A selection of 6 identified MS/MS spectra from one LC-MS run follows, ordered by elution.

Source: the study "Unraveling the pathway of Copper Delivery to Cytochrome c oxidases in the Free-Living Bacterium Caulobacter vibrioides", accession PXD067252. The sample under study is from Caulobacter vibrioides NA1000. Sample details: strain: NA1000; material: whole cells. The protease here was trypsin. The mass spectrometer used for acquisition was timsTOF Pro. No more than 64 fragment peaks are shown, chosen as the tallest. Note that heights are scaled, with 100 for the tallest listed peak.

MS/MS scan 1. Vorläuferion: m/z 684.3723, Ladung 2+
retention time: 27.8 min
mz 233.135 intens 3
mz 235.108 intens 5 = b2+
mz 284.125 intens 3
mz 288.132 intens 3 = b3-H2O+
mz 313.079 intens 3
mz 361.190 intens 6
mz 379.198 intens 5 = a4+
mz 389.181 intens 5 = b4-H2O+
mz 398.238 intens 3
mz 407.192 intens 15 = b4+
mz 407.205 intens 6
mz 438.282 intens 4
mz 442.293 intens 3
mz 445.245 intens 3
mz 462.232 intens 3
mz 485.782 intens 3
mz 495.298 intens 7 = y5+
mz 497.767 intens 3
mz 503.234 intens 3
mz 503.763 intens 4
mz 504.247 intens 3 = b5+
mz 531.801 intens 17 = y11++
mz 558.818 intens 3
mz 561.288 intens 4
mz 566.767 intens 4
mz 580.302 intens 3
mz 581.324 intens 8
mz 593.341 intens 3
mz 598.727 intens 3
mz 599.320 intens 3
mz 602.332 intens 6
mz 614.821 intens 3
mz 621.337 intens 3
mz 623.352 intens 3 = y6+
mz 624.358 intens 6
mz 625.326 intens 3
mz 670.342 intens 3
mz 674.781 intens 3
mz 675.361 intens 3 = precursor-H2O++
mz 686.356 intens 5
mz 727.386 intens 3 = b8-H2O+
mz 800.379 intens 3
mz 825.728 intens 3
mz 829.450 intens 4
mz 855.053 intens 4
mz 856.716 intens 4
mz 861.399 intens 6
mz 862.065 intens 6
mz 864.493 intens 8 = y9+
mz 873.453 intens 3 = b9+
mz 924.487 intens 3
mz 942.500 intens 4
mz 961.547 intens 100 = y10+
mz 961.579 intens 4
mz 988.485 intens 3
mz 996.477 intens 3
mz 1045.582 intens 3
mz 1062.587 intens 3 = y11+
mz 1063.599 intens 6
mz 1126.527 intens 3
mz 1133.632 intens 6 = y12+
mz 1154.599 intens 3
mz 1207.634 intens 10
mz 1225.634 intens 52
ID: FSATPGAIQGPPPK
Match confidence: fairly confident, 90%
Mods: none
Precursor mass error: +4.1 ppm
Matched intensity: 45%
Backbone bonds with an ion: 6 of 13
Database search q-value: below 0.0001
Neutral mass: 1366.730 Da

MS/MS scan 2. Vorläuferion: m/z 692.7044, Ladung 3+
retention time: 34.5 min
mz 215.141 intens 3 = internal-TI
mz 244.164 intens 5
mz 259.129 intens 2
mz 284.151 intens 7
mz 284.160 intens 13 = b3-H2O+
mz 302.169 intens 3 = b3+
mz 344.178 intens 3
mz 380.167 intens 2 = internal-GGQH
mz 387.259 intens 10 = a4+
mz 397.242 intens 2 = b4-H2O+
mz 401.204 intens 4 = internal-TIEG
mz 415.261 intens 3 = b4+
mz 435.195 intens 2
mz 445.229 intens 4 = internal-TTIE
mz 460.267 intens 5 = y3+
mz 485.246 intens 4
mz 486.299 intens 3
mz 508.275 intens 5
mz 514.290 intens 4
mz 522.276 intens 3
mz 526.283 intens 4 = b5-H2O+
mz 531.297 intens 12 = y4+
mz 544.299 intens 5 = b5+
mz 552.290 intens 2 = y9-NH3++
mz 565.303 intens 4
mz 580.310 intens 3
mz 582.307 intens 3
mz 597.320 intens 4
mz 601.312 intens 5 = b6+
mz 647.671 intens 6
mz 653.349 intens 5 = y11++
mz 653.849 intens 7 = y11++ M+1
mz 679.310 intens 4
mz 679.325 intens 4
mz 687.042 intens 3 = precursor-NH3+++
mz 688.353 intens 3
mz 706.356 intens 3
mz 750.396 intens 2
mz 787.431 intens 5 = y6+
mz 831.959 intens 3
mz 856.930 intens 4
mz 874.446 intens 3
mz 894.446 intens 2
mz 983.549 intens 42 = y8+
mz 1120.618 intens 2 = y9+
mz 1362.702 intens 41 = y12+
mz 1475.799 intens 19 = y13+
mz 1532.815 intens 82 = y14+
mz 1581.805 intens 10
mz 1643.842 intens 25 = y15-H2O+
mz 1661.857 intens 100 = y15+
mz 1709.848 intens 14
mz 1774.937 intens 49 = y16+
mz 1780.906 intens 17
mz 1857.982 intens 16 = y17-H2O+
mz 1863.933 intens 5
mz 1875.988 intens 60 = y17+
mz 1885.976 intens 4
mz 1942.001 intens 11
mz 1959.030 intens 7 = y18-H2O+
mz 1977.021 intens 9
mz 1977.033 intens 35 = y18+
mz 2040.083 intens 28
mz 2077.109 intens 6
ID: VTTIEGLGGQHPVQQAWVR
Match confidence: confident, 99%
Mods: none
Precursor mass error: +0.1 ppm
Matched intensity: 75%
Backbone bonds with an ion: 13 of 18
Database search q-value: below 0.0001
Neutral mass: 2075.091 Da

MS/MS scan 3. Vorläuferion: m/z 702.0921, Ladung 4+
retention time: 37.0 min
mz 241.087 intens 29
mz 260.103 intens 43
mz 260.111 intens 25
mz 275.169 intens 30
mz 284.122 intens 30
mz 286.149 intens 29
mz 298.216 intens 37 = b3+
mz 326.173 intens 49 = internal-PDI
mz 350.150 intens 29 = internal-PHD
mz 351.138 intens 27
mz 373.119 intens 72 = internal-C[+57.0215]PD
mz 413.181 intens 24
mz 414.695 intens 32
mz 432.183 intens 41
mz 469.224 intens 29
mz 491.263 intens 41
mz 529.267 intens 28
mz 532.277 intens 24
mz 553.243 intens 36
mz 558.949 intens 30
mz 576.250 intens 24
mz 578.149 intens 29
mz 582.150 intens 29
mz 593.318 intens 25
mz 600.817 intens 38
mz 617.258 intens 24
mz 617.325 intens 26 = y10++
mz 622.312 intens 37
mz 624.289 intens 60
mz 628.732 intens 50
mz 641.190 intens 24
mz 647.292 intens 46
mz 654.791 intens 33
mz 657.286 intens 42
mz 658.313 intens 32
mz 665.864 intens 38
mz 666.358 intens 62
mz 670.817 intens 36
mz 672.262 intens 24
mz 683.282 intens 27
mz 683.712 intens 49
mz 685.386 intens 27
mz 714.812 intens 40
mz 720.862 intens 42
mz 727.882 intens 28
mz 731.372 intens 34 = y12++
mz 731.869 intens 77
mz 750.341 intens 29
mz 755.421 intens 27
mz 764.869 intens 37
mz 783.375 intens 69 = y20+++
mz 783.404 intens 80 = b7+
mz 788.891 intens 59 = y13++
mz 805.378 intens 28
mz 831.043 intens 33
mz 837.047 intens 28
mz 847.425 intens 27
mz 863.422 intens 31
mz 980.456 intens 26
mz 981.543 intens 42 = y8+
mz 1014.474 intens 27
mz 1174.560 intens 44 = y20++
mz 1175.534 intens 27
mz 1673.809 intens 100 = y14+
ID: VVVC[+57.0215]PDIYADPDMPHDAYRPTFVK
Match confidence: fairly confident, 90%
Mods: carbamidomethylation on C4
Precursor mass error: +3.2 ppm
Matched intensity: 27%
Backbone bonds with an ion: 8 of 23
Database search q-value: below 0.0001
Neutral mass: 2804.339 Da

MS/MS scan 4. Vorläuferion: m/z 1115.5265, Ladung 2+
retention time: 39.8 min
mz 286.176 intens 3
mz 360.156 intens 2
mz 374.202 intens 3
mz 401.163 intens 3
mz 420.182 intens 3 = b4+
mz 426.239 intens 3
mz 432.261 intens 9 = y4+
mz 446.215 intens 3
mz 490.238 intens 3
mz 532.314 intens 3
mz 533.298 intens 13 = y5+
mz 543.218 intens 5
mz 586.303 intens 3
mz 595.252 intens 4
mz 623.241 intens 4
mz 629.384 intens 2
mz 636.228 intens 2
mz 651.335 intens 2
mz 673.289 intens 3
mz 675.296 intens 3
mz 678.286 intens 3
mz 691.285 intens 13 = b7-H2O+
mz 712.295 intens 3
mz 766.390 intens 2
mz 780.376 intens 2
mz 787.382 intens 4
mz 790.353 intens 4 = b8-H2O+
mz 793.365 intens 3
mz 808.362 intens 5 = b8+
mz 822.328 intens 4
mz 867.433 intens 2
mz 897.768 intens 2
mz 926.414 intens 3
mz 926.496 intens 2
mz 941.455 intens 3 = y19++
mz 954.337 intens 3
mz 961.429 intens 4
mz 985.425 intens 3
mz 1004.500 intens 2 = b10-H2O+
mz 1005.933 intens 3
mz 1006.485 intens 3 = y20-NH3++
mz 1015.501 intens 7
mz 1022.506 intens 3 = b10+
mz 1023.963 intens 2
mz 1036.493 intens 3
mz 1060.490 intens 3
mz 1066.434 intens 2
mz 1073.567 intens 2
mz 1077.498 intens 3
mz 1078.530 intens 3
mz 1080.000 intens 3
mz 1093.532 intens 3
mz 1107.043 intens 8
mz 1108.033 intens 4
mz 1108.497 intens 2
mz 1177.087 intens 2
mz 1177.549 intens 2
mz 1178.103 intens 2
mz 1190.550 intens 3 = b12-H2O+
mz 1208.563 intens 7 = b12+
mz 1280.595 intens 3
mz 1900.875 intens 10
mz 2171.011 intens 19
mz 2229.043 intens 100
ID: NSFAASMVTLGEADGM[+15.9949]VTGVTR
Match confidence: fairly confident, 90%
Mods: oxidation on M16
Precursor mass error: -1.0 ppm
Matched intensity: 19%
Backbone bonds with an ion: 7 of 21
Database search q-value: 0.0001
Neutral mass: 2229.038 Da

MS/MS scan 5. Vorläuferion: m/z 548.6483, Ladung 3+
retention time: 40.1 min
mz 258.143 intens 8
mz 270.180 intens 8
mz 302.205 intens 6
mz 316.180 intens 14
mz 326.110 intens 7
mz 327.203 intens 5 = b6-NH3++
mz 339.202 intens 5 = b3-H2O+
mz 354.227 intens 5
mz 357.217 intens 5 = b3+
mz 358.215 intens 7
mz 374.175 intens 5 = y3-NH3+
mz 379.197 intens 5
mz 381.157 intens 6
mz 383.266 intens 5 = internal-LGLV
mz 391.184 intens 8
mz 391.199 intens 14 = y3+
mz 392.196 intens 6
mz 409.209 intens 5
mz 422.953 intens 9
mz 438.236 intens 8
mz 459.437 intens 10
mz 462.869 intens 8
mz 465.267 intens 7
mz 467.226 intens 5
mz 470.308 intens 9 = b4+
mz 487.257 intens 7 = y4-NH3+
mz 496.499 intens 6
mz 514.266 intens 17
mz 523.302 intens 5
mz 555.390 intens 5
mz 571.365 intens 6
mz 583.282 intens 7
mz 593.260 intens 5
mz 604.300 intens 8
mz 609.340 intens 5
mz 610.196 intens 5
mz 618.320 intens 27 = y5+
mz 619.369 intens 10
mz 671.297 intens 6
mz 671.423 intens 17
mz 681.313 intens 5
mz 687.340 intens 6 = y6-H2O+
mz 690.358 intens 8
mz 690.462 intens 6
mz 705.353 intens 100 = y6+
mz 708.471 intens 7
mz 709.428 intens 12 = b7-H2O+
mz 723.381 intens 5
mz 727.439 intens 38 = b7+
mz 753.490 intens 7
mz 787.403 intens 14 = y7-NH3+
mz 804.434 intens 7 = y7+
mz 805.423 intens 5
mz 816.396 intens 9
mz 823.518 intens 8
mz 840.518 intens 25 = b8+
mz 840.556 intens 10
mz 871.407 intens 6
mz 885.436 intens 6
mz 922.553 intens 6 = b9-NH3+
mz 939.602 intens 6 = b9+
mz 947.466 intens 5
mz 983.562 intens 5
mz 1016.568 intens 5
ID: DKLLSLGLVSNIESR
Match confidence: fairly confident, 90%
Mods: none
Precursor mass error: -1.4 ppm
Matched intensity: 47%
Backbone bonds with an ion: 7 of 14
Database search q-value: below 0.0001
Neutral mass: 1642.923 Da

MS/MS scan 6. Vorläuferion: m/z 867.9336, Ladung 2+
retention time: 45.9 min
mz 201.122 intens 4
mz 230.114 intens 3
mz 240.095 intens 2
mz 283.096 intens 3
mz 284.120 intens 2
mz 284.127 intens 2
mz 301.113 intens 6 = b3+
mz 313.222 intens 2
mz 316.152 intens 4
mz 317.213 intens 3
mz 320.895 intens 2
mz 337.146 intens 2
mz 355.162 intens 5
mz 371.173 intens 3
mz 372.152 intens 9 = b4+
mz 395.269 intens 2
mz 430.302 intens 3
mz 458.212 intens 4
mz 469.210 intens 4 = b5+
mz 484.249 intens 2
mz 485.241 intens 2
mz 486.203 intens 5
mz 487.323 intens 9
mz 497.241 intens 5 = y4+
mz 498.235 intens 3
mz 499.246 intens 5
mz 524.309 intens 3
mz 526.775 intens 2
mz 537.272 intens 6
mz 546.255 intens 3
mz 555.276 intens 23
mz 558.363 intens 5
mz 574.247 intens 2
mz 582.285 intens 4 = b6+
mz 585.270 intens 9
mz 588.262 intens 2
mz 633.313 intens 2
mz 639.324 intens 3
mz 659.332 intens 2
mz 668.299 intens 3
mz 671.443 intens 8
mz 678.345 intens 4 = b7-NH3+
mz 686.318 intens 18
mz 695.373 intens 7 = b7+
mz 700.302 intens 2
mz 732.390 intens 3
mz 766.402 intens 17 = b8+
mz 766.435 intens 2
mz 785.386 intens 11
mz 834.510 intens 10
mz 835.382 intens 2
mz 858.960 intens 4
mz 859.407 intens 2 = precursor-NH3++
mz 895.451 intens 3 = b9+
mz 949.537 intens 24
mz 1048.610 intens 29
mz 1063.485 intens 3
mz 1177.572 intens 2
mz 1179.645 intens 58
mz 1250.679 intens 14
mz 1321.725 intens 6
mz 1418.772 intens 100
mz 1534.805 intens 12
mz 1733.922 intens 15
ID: DNAAPLLAEIETPFAY
Match confidence: fairly confident, 90%
Mods: none
Precursor mass error: +0.8 ppm
Matched intensity: 12%
Backbone bonds with an ion: 8 of 15
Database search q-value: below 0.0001
Neutral mass: 1733.853 Da
Likely interfering peptide: SLDPAAMVDYLAGLVAK/2 at m/z 867.46, with 201.122 [b2+], 316.152 [b3+], 430.302 [y4+], 487.323 [y5+], 555.276 [b6+], 558.363 [y6+], 671.443 [y7+], 686.318 [b7+], 785.386 [b8+], 834.510 [y8+], 949.537 [y9+], 1048.610 [y10+], 1179.645 [y11+], 1250.679 [y12+], 1321.725 [y13+], 1418.772 [y14+]